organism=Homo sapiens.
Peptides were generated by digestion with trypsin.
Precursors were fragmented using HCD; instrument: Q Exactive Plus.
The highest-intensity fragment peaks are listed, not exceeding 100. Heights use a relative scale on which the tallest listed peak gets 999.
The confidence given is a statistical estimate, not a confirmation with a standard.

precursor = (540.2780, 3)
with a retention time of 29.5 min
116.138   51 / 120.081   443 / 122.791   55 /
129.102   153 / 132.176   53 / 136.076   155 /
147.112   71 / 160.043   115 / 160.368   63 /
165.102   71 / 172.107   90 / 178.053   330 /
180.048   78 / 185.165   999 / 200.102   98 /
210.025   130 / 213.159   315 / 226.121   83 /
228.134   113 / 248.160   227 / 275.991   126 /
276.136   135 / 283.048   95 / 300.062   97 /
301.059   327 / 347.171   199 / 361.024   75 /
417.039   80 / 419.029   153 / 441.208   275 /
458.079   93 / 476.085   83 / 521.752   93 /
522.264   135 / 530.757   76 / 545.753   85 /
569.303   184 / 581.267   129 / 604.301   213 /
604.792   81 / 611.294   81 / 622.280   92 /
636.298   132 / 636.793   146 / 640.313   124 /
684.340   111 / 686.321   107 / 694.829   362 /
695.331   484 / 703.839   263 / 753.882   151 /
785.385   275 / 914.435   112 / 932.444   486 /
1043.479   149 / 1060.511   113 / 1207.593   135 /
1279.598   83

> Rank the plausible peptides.
LVQAFQFTDKHGEV
ID confidence: almost certain, 99%

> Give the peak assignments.
immonium F (120.081), internal-QA-CO (172.107), a(2) (185.165), internal-QA (200.102), b(2) (213.159), internal-VQ (228.134), internal-FQ (276.136), internal-QAF (347.171), y(4) (441.208), y(9)-H2O^2 (521.752), y(9)^2 (530.757), y(5) (569.303), y(10)^2 (604.301), y(6) (684.340), y(12)-H2O^2 (694.829), y(12)-NH3^2 (695.331), y(12)^2 (703.839), y(7) (785.385), y(8)-H2O (914.435), y(8) (932.444), y(9)-NH3 (1043.479), y(9) (1060.511), y(10) (1207.593)

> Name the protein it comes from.
Peroxiredoxin-1 (PRDX1, Q06830), residues 159 to 172.

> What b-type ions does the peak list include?
b2.

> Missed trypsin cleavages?
The peptide has 1, after K10.